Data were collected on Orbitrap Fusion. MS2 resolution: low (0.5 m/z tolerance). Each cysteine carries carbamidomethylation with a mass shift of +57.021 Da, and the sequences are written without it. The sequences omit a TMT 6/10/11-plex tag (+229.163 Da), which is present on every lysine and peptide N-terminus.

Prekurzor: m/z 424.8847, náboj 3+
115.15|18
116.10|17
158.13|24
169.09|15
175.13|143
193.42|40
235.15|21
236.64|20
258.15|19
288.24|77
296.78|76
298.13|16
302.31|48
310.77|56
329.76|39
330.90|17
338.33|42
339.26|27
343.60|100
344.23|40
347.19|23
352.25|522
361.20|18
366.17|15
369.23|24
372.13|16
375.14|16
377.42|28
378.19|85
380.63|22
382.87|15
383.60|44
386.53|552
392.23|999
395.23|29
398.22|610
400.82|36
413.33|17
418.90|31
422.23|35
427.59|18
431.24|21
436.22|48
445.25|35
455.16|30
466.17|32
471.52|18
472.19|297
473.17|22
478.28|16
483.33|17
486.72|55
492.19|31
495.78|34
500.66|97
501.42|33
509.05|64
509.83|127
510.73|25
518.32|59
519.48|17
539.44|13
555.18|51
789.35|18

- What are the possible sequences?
  RPHT[+79.9663]PAER (0.99)

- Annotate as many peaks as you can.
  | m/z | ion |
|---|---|
| 175.13 | y(1) |
| 472.19 | y(4) |
| 236.64 | y(4)^2+ |
| 158.13 | y(1)-NH3 |
| 395.23 | y(7)-H3PO4^2+ |
| 352.25 | b(4)-H3PO4^2+ |
| 400.82 | b(5)-H3PO4^2+ |
| 436.22 | b(6)-H3PO4^2+ |
| 500.66 | b(7)-H3PO4^2+ |
| 386.53 | b(1) or y(6)-H2O^2+ |
| 392.23 | parent-H3PO4^3+ |
| 473.17 | y(4) iso1 |

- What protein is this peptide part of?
  Pleckstrin homology domain-containing family A member 7 (PLEKHA7, Q6IQ23), residues 586 to 593.

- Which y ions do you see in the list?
  y1 and y4.